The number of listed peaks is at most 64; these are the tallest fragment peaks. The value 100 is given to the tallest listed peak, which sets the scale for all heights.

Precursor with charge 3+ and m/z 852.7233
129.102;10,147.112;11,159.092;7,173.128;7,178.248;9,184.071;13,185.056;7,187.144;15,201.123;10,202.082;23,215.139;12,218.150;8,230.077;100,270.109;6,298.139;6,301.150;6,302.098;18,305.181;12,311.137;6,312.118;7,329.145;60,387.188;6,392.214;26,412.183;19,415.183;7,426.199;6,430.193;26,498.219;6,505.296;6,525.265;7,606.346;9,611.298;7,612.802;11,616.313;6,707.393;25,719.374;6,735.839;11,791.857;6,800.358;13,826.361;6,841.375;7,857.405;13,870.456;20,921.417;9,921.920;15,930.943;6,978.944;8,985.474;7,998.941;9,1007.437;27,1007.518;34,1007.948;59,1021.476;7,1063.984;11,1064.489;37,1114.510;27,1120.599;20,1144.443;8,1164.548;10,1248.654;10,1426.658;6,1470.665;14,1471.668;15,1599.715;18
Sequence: NDVTLGDEIEC(+119.00)QIHYTTISSAK, 90%
Cleavages seen: 19 of 21 | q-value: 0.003 | Precursor neutral mass: 2555.148 Da | Order not fixed by the main ion series: N1-D2, E8-I9
Fragment matches:
m/z 230.08: b2
m/z 329.15: b3
m/z 1007.52: y9
m/z 1114.51: y19++
m/z 1007.44: y17++
m/z 392.21: y4
m/z 430.19: b4
m/z 707.39: y7
m/z 202.08: a2
m/z 1120.60: y10
m/z 870.46: y8
m/z 412.18: b4-H2O
m/z 302.10: internal GDE
m/z 1599.72: y13
m/z 1471.67: y12 iso1
m/z 921.92: y15++ iso1
m/z 187.14: internal TL-CO
m/z 1470.67: y12
m/z 800.36: y13++
m/z 305.18: y3
m/z 215.14: internal TL
m/z 735.84: y12++
m/z 1063.98: y18++
m/z 147.11: y1
m/z 1248.65: y11
m/z 201.12: y2-NH3
m/z 129.10: y1-H2O
m/z 998.94: y17-NH3++
m/z 606.35: y6
m/z 921.42: y15++
m/z 218.15: y2
m/z 978.94: y16++
m/z 415.18: internal LGDE
m/z 525.27: b5-H2O
m/z 312.12: b3-NH3
m/z 311.14: b3-H2O
m/z 616.31: y11-NH3++
m/z 826.36: b8-H2O
m/z 505.30: y5
m/z 387.19: internal TLGD
m/z 791.86: y13-NH3++
m/z 301.15: a3

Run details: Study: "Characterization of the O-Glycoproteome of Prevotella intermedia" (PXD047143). Origin (species): Prevotella intermedia ATCC 25611 = DSM 20706. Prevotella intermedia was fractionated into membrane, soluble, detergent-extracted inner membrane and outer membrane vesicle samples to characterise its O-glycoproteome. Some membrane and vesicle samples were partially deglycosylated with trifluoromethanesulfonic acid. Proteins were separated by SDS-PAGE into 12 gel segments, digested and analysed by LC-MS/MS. Experimental condition: strain: ATCC 25611. The digest was prepared with trypsin. Data acquired on Orbitrap Fusion Lumos.